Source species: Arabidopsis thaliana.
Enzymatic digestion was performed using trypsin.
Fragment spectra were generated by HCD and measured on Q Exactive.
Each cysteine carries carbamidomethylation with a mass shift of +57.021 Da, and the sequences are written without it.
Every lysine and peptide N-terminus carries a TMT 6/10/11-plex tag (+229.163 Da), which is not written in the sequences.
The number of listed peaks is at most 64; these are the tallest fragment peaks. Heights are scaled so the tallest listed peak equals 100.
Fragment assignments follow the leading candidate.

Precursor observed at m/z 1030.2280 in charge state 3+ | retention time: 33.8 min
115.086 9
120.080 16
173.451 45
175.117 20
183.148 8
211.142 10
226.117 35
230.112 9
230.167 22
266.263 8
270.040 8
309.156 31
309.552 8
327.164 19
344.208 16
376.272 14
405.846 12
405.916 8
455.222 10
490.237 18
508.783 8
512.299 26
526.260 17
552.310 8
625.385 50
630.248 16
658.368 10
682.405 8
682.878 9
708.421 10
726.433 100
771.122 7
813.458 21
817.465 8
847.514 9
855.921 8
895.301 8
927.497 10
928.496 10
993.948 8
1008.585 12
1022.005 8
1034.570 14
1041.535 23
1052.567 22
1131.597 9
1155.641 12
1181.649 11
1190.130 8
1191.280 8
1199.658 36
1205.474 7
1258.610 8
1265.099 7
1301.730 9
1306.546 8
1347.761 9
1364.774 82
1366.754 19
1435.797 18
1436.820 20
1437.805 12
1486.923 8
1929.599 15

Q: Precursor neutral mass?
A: Using (m/z − 1.00728) × 3, the mass is 3087.662 Da.

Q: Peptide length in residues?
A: 25 residues.

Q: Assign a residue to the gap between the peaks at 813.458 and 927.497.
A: The two peaks differ by 114.039; this matches asparagine (N), residue mass 114.043.

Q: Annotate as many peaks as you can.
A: 120.08: imm F; 175.12: y1; 183.15: int(PI-CO); 211.14: int(PI); 226.12: int(PQ); 230.11: int(QT); 230.17: cleaved tag; 309.16: int(TPQ-H2O); 327.16: int(TPQ); 344.21: b1; 455.22: int(PQTQ); 490.24: y3; 512.30: b3; 526.26: int(PQTQA); 552.31: int(PIINN); 625.39: b4; 682.88: y11++; 708.42: b5-H2O; 726.43: b5; 813.46: y6; 927.50: y7; 928.50: y7 isotope; 1034.57: b8-H2O; 1041.54: y8; 1052.57: b8; 1181.65: b9-H2O; 1199.66: b9; 1364.77: y11; 1435.80: y12

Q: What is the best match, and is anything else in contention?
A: NPAITPQTFPQTQAPIINNPLLWER
P(correct): 99%

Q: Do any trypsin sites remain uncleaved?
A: None were missed.